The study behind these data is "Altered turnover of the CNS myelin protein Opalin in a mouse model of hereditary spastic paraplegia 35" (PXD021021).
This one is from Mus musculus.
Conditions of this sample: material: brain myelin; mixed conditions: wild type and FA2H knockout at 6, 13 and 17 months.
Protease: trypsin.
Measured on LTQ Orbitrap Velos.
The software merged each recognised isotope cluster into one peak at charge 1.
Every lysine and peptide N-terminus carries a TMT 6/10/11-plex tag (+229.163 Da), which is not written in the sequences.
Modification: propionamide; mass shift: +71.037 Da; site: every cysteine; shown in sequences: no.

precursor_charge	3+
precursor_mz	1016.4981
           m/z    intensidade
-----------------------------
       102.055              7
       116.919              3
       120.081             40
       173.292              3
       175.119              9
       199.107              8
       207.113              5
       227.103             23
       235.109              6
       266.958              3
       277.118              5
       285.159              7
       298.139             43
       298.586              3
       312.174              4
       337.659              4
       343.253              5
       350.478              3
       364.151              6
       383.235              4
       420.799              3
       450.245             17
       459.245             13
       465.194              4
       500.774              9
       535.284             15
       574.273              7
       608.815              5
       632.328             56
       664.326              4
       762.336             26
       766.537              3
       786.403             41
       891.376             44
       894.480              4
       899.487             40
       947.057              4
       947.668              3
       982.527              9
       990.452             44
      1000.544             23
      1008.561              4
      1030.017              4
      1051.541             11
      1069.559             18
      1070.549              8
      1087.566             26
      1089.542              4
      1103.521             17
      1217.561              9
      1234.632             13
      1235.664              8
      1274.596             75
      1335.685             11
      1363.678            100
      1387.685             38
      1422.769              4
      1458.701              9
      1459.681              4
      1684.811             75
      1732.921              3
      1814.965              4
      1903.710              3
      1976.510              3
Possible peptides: {"ICDPGLTSFEPEALGNLVEGMDFHR": 0.99}
Error: -0.2 ppm | Explained intensity: 84% | From protein: Calcium/calmodulin-dependent protein kinase type II subunit beta (Camk2b, P28652) | Position in protein: 436-460 | Organism: Mus musculus | Observed mass: 3046.472 Da | Order taken from the database: C2-D3, P4-G5, P11-E12, G20-M21
Annotation: 1363.678: b10 | 1684.811: y15 | 1274.596: y11 | 632.328: b3 | 990.452: y8 | 891.376: y7 | 298.139: int(PEA) | 786.403: b5 | 899.487: b6 | 120.081: imm(F) | 1387.685: y12 | 762.336: y6 | 1087.566: b8 | 1000.544: b7 | 227.103: int(EP) | 1069.559: b8-H2O | 1103.521: y9 | 1234.632: b9 | 459.245: y3 | 1335.685: a10 | 175.119: y1 | 982.527: b7-H2O | 1458.701: y13 | 1217.561: y10 | 199.107: int(EP-CO) | 574.273: y4 | 102.055: imm(E) | 235.109: int(SF) | 364.151: int(SFE) | 207.113: int(SF-CO) | 343.253: b1 | 277.118: int(FE) | 312.174: y2